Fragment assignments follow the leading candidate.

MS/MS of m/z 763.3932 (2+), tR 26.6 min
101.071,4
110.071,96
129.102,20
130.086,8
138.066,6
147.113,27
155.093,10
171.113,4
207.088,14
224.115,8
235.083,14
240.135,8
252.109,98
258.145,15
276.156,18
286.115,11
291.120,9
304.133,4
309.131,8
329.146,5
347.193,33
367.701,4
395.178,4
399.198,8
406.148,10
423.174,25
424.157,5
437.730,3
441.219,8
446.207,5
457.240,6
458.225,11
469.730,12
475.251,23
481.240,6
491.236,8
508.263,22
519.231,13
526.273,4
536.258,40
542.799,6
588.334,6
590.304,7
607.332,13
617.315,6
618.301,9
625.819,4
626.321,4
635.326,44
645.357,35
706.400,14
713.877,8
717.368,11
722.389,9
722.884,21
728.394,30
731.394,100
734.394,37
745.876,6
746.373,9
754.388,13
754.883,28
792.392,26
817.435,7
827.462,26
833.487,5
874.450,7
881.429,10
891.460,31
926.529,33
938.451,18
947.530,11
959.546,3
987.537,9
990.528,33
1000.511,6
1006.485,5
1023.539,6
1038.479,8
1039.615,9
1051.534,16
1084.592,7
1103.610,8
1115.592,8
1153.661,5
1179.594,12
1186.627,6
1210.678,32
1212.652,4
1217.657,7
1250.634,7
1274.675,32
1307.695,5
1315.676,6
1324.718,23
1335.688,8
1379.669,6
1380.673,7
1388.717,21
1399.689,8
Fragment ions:
147.113	y1 +K
276.156	y2 +E
347.193	y3 +A
475.251	y4 +Q
588.334	y5 +L
645.357	y6 +G
792.392	y7 +M(ox)
891.460	y8 +V
990.528	y9 +V
1103.610	y10 +I
1217.657	y11 +N
1274.675	y12 +G
1388.717	y13 +N
252.109	b2 +HN
309.131	b3 +G
423.174	b4 +N
536.258	b5 +I
635.326	b6 +V
734.394	b7 +V
367.701	b7++
881.429	b8 +M(ox)
441.219	b8++
938.451	b9 +G
469.730	b9++
1051.534	b10 +L
526.273	b10++
1179.594	b11 +Q
590.304	b11++
1250.634	b12 +A
625.819	b12++
1379.669	b13 +E
129.102	y1-H2O
130.086	y1-NH3
258.145	y2-H2O
457.240	y4-H2O
458.225	y4-NH3
728.394	y7-CH4SO
827.462	y8-CH4SO
926.529	y9-CH4SO
1039.615	y10-CH4SO
1153.661	y11-CH4SO
1210.678	y12-CH4SO
1324.718	y13-CH4SO
235.083	b2-NH3
291.120	b3-H2O
406.148	b4-NH3
519.231	b5-NH3
617.315	b6-H2O
618.301	b6-NH3
717.368	b7-NH3
817.435	b8-CH4SO
874.450	b9-CH4SO
987.537	b10-CH4SO
1115.592	b11-CH4SO
1186.627	b12-CH4SO
1315.676	b13-CH4SO
224.115	a2
395.178	a4
508.263	a5
607.332	a6
706.400	a7
1023.539	a10
731.394	prec-CH4SO++
754.388	prec-H2O++
754.883	prec-NH3++
171.113	int(GL)
286.115	int(NGN)
304.133	int(VM(ox)G)
329.146	int(QAE)
399.198	int(NGNI)
446.207	int(M(ox)GLQ)
101.071	immonium Q
110.071	immonium H
626.321	b12++ iso1
1380.673	b13 iso1
Plausible peptides:
1) HNGNIVVM(ox)GLQAEK (99%)
PTMs: oxidation on M8 | Chemical formula: C64H108N20O21S | Bond coverage: 13 of 13 | Residues whose order the peaks leave open: none
Probably co-isolated: NSNGAHNFTIVTPR (2+, m/z 764.39): y7 833.487, y8 947.530, y9 1084.592, y11 1212.652

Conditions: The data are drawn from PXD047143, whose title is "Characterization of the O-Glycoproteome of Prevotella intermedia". This one is from Prevotella intermedia ATCC 25611 = DSM 20706. The sample: strain: ATCC 25611. The protein sample was treated with trypsin for digestion. Instrument for these spectra: Orbitrap Fusion Lumos.